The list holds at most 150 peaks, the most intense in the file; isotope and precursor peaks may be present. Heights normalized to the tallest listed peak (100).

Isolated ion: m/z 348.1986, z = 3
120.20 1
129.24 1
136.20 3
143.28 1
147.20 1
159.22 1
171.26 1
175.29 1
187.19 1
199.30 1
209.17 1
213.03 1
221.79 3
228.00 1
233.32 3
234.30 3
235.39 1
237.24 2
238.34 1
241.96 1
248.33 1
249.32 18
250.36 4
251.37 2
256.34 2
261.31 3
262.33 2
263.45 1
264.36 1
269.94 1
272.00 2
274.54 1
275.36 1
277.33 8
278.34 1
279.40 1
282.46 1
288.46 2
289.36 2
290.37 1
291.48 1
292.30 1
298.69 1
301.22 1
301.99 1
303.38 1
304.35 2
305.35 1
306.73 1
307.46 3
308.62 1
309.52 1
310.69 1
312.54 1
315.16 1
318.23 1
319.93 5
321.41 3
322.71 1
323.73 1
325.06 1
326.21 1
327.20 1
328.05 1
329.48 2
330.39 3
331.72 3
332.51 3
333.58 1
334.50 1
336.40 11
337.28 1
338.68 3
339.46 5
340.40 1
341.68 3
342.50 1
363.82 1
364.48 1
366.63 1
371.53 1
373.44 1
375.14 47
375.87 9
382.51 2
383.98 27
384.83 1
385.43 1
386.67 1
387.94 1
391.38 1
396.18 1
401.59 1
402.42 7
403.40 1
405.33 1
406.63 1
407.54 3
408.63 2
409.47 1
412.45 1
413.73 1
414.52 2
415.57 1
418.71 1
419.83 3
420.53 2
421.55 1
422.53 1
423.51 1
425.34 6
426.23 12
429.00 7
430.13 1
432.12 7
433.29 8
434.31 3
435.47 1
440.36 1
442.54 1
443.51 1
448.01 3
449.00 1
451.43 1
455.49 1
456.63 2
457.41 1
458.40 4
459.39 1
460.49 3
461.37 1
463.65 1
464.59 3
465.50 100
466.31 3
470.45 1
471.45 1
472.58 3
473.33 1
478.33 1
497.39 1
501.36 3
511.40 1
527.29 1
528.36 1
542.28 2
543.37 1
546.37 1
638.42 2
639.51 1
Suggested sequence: IYQHVINR
Est. probability: 99%
Other possibilities: none in contention
PTMs: none
Matched intensity: 36%
Bond coverage: 4 of 7
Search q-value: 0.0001
Precursor neutral mass: 1041.574 Da
Peaks accounted for: 501.36 (y4), 638.42 (y5), 383.98 (y6++), 465.50 (y7++), 249.32 (a2), 426.23 (b7-NH3++ or b7-H2O++), 639.51 (y5 13C)

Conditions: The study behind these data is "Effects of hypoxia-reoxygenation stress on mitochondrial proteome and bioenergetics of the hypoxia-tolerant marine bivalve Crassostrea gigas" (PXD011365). Sample organism: Magallana gigas. Conditions of this sample: material: gill mitochondria; extract: phosphoprotein-enriched mitochondrial proteins. Enzyme used for proteolysis: trypsin. Fragment m/z values are accurate only to about 0.5.